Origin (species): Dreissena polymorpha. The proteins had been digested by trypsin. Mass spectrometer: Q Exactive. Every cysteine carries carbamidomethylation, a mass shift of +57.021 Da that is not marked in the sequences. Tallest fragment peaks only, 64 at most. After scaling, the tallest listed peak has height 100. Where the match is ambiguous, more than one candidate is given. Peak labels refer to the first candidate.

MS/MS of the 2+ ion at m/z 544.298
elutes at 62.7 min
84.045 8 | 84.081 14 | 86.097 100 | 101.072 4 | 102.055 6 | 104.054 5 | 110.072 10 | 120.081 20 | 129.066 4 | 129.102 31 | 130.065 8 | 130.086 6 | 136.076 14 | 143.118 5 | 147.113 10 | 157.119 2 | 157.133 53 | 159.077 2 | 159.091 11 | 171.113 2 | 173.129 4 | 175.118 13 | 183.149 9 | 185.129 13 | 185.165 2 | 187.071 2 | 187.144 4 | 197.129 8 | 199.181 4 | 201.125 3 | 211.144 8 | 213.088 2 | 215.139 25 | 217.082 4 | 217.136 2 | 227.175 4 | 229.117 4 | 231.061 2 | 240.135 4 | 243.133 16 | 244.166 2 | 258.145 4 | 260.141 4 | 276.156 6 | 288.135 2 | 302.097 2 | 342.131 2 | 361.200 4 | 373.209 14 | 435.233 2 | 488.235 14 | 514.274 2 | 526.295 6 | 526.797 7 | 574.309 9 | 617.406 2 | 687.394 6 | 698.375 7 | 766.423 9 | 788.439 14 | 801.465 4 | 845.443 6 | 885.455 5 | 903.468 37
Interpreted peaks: L/I immonium = 86.097; a2 = 157.133; W immonium = 159.091; y1 = 175.118; b2 = 185.129; int. TL-CO = 187.144; int. TL-H2O = 197.129; int. ID-CO = 201.125; int. TL = 215.139; int. DT = 217.082; int. ID = 229.117; y2 = 361.200; y4 = 574.309; y5 = 687.394; y6 = 788.439; y7-H2O = 885.455; y7 = 903.468
Best hit: AIDTLNVWR (confidence 99%)
Chemical formula: C49H78N14O14
Calculated monoisotopic mass: 1086.5822 Da
Share of listed intensity explained: 51%
From protein: Uncharacterized protein (DPMN_145835, A0A9D4F979)
Protein positions: 298-306
Protein's organism: Dreissena polymorpha
Residues the ladder does not order: A1-I2, N6-V7